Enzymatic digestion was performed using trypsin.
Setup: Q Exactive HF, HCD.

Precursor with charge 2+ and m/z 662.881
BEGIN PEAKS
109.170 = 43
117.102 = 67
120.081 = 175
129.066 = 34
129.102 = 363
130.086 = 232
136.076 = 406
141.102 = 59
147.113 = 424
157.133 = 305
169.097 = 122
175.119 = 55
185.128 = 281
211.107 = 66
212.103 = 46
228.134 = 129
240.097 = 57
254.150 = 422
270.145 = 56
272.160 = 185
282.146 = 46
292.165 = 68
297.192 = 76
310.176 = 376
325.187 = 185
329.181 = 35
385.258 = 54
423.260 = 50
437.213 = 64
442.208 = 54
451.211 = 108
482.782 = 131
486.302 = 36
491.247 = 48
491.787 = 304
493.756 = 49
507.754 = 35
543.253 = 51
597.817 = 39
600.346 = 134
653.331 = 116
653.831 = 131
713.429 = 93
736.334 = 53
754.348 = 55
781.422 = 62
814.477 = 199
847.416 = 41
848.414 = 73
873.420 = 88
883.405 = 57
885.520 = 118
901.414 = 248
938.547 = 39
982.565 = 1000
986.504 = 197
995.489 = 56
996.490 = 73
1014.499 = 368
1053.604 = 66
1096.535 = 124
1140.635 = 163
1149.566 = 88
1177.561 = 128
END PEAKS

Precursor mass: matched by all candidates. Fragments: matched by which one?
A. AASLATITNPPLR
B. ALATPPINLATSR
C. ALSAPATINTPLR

C.

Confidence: 0.99
Labelled peaks: 141.102 is internal AP-CO | 157.133 is a2 | 169.097 is internal AP | 175.119 is y1 | 185.128 is b2 | 228.134 is internal IN | 254.150 is b3-H2O | 270.145 is internal PAT | 272.160 is b3 | 325.187 is b4-H2O | 329.181 is internal TIN | 385.258 is y3 | 482.782 is y9-H2O++ | 486.302 is y4 | 491.787 is y9++ | 600.346 is y5 | 713.429 is y6 | 814.477 is y7 | 885.520 is y8 | 982.565 is y9 | 1053.604 is y10 | 1140.635 is y11